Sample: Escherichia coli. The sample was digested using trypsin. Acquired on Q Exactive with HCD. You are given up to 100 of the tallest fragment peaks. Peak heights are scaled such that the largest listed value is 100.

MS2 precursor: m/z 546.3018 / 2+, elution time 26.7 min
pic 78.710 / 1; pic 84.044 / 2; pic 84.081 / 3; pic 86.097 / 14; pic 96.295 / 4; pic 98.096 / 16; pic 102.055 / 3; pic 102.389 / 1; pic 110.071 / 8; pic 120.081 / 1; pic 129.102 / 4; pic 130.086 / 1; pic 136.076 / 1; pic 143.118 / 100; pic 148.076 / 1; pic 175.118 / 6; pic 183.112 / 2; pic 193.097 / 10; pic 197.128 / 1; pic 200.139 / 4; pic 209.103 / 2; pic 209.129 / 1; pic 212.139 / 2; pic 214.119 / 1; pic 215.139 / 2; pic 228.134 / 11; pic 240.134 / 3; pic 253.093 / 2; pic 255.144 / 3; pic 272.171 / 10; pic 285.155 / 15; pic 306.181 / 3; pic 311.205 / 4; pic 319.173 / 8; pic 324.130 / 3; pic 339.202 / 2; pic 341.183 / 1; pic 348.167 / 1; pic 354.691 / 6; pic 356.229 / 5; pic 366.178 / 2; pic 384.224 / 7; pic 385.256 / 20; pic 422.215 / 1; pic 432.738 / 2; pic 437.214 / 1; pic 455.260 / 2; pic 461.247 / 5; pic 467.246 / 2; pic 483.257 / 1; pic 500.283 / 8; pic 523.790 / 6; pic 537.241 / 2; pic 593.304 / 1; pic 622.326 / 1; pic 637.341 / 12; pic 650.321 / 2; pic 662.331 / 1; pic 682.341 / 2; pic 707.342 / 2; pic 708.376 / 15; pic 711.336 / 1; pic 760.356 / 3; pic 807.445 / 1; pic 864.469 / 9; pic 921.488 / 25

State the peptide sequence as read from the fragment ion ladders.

A neutral mass of 1090.589 Da follows from the precursor at m/z 546.3018 with charge 2+.

y series read C-terminus first; origin at water plus a proton (19.018):
y1 175.118: +156.100 = R
y2 272.171: +97.053 = P
y3 385.256: +113.085 = L/I
y4 500.283: +115.027 = D
y5 637.341: +137.058 = H
y6 708.376: +71.035 = A
y7 807.445: +99.069 = V
y8 864.469: +57.024 = G
y9 921.488: +57.019 = G
Step from the last y ion to MH+: 170.11 = L/I with the terminal +57.02

b series (read from the N-terminus; start 1.007, a proton):
b2 228.134: +227.127 = possibly A + R, or L/I + N, or Q + V (order not shown)
b3 285.155: +57.021 = G
b4 384.224: +99.069 = V
b5 455.260: +71.036 = A
b7 707.342: +252.082 = possibly D + H (order not shown)
Delta (MH+ - H2O - last b): 366.24 = an unassigned stretch

So the match is [Carbamidomethyl]-IGGVAHDLPR, and its mass works out to 1090.588 Da. Note that the steps do not separate L from I.

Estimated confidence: 90%
Annotation:
ion	m/z
immonium L/I	86.097
immonium H	110.071
a1	143.118
y1	175.118
a2	200.139
AH internal	209.103
GGV internal	214.119
b2	228.134
HD internal	253.093
y2-NH3	255.144
y2	272.171
b3	285.155
y5^2	319.173
AHD internal	324.130
y6^2	354.691
a4	356.229
HDL internal	366.178
b4	384.224
y3	385.256
y8^2	432.738
AHDL internal	437.214
b5	455.260
y9^2	461.247
y4-NH3	483.257
y4	500.283
y5	637.341
b7	707.342
y6	708.376
y7	807.445
y8	864.469
y9	921.488